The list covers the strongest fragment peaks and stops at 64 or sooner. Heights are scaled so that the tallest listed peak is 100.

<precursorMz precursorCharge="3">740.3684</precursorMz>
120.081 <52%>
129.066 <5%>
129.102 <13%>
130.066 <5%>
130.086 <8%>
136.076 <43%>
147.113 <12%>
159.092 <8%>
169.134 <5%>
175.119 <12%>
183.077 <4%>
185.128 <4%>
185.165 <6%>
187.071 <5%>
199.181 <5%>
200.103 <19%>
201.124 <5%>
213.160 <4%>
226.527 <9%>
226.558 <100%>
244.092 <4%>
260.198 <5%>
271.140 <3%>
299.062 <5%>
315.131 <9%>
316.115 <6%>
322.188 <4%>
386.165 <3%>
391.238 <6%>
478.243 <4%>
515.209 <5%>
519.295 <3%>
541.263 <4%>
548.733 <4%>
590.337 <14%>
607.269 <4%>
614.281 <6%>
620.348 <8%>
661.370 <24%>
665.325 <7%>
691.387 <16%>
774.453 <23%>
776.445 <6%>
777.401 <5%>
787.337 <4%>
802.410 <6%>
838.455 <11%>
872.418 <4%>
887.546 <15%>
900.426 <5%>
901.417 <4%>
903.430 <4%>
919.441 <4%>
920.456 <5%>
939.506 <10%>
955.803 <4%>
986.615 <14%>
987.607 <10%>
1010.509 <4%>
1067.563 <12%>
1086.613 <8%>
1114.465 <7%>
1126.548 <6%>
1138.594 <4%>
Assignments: 175.12 y1, 322.19 y2, 620.35 y5, 691.39 y6, 838.46 y7, 939.51 y8, 1067.56 y10, 1138.59 y11, 1010.51 y20++, 129.07 b2, 200.10 b3, 900.43 b11-H2O, 120.08 imm. F, 136.08 imm. Y
Peptide call: AGAGSATLSMAYAGATFANALFR
Certainty: fairly high, 90%
Modifications: none
Elemental formula: C98H151N27O30S
Calculated mass: 2218.0841 Da
Matched intensity: 32%
Bonds covered: 10 of 22
Protein: malate dehydrogenase (FOMPIDRAFT_1152597, S8DUW8)
Protein positions: 240-262
Observed mass: 2218.083 Da
Order taken from the database: A1-G2, G4-Y12, G14-A15, N19-L21

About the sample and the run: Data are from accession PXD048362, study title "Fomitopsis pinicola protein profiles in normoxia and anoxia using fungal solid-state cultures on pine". Sample origin: Fomitopsis pinicola. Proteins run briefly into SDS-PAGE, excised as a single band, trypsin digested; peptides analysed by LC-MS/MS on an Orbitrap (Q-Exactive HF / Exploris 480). Peptides were generated by digestion with trypsin. The spectra were recorded on Orbitrap Exploris 480.